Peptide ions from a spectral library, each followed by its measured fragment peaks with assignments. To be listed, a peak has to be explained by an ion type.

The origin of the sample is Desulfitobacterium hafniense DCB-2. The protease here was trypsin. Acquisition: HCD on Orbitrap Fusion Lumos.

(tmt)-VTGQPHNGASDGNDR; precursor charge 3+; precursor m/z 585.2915
110.072 321 = immonium H
158.094 104 = y1-NH3
175.121 450 = y1
230.172 189 = whole tag
273.122 129 = y2-NH3
461.215 582 = y4
487.312 359 = b3
587.377 231 = a4
598.344 186 = b4-NH3
615.372 1000 = b4
663.278 158 = y6
791.332 254 = y8
905.378 387 = y9
Est. probability: 99%

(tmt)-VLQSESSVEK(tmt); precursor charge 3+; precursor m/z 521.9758
102.056 139 = immonium E
199.073 109 = int(SE-H2O)
217.083 75 = int(SE)
230.172 323 = whole tag
244.160 30 = y2-H2O 2+
301.246 87 = a1
329.241 302 = b1
376.279 490 = y1
442.327 404 = b2
487.312 131 = y2-H2O
505.323 1000 = y2
542.391 50 = a3
570.386 459 = b3
604.392 225 = y3
629.423 42 = a4
639.408 192 = b4-H2O
657.419 257 = b4
691.424 134 = y4
758.467 71 = a5
778.457 147 = y5
786.462 191 = b5
855.484 85 = b6-H2O
873.495 77 = b6
942.517 176 = b7-H2O
960.528 60 = b7
Est. probability: 99%

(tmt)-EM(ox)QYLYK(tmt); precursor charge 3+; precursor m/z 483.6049
136.077 929 = immonium Y
230.172 283 = whole tag
359.216 295 = b1
376.279 625 = y1
442.254 119 = b2-CH4SO
506.253 394 = b2
539.344 1000 = y2
570.314 228 = b3-CH4SO
606.318 201 = a3
634.313 621 = b3
652.429 333 = y3
733.378 100 = b4-CH4SO
769.382 99 = a4
797.377 179 = b4
Est. probability: 99%

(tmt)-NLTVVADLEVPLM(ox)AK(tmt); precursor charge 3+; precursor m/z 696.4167
183.151 239 = int(PL-CO)
201.125 103 = int(TV)
211.146 131 = int(PL)
229.120 38 = int(DL)
230.172 147 = whole tag
243.136 70 = int(LE)
286.142 123 = int(VAD)
322.224 36 = y4-CH4SO 2+
344.216 114 = b1
354.223 40 = y4 2+
358.183 73 = int(PLM(ox))
370.751 51 = y5-CH4SO 2+
376.279 202 = y1
402.750 136 = y5 2+
429.306 51 = a2
447.317 333 = y2
457.302 152 = b2
530.355 384 = a3
540.340 95 = b3-H2O
558.350 376 = b3
594.354 218 = y3
629.424 64 = a4
639.409 95 = b4-H2O
643.440 144 = y4-CH4SO
657.419 789 = b4
707.439 74 = y4
740.493 740 = y5-CH4SO
756.488 383 = b5
804.492 308 = y5
827.526 151 = b6
839.563 48 = y6-CH4SO
942.553 1000 = b7
1055.639 125 = b8
1184.682 187 = b9
Est. probability: 99%

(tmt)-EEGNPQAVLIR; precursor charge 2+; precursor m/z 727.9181
158.094 134 = y1-NH3
175.120 479 = y1
230.172 1000 = whole tag
297.158 144 = int(PQA)
331.221 196 = a1
359.216 211 = b1
396.228 141 = int(PQAV)
488.260 133 = b2
545.282 139 = b3
631.330 174 = a4
659.326 902 = b4
796.509 328 = y7
884.439 264 = b6
955.476 267 = b7
967.577 171 = y9
1054.544 181 = b8
1096.618 224 = y10
Est. probability: 99%

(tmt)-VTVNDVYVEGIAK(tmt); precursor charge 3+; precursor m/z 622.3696
136.077 505 = immonium Y
187.073 21 = int(EG)
201.125 41 = int(TV)
229.120 52 = int(VE)
230.079 42 = int(ND)
230.172 183 = whole tag
235.146 98 = int(VY-CO)
263.141 44 = int(VY)
286.142 43 = int(VEG)
301.246 29 = a1
329.241 68 = b1
376.279 267 = y1
412.280 17 = b2-H2O
430.291 111 = b2
447.317 508 = y2
501.365 16 = a3
529.360 119 = b3
560.402 90 = y3
617.424 321 = y4
643.404 79 = b4
728.457 44 = y5-H2O
746.468 208 = y5
758.431 1000 = b5
829.506 40 = a6
845.537 54 = y6
857.501 516 = b6
992.569 38 = a7
1008.600 23 = y7
1020.565 238 = b7
1119.634 17 = b8
Est. probability: 99%